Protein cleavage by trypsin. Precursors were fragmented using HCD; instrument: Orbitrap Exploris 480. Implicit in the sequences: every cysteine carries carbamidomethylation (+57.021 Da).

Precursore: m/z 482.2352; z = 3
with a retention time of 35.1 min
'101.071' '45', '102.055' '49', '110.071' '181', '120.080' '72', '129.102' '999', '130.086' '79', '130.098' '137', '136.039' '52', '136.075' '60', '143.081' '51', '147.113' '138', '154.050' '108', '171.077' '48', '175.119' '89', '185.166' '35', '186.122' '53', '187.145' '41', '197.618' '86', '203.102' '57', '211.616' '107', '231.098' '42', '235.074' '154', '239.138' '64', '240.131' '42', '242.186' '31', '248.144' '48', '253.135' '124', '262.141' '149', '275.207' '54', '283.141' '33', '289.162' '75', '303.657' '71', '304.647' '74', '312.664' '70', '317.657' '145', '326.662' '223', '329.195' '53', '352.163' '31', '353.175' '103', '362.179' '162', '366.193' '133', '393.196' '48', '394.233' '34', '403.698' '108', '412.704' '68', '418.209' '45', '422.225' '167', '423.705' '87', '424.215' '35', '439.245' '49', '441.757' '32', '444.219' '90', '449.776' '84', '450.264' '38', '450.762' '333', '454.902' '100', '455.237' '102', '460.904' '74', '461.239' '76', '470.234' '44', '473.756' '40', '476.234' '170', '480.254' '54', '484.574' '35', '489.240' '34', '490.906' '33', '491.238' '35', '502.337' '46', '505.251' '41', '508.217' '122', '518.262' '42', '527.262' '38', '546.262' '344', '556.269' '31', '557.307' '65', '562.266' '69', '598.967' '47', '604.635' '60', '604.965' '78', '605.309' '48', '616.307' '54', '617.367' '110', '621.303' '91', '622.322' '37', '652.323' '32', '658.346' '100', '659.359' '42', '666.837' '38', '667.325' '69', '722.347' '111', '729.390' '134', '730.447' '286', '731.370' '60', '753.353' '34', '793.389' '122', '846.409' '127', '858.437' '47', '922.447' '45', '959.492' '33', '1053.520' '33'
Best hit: RAGHTEATIDM(+15.99)AR, probability 99%
Molecular formula: C57H97N21O21S
Calculated monoisotopic mass: 1443.6889 Da
Precursor mass error: -3.5 ppm
Bonds covered: 8 of 12
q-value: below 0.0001
Neutral mass: 1443.684 Da
Fragment matches:
- 102.055: imm. E
- 110.071: imm. H
- 175.119: y1
- 203.102: b4-17(2+)
- 211.616: b4(2+)
- 253.135: b5-18(2+)
- 262.141: b5(2+)
- 317.657: b6-18(2+)
- 326.662: b6(2+)
- 329.195: y3-64
- 353.175: b7-18(2+)
- 362.179: b7(2+)
- 393.196: y3
- 394.233: a4
- 403.698: b8-18(2+)
- 412.704: b8(2+)
- 422.225: b4
- 444.219: y4-64
- 460.904: prec-64(3+)
- 461.239: prec-64(3+)+i
- 476.234: prec-18(3+)
- 508.217: y4
- 557.307: y5-64
- 621.303: y5
- 652.323: b6
- 722.347: y6
- 729.390: y7-64
- 793.389: y7
- 858.437: y8-64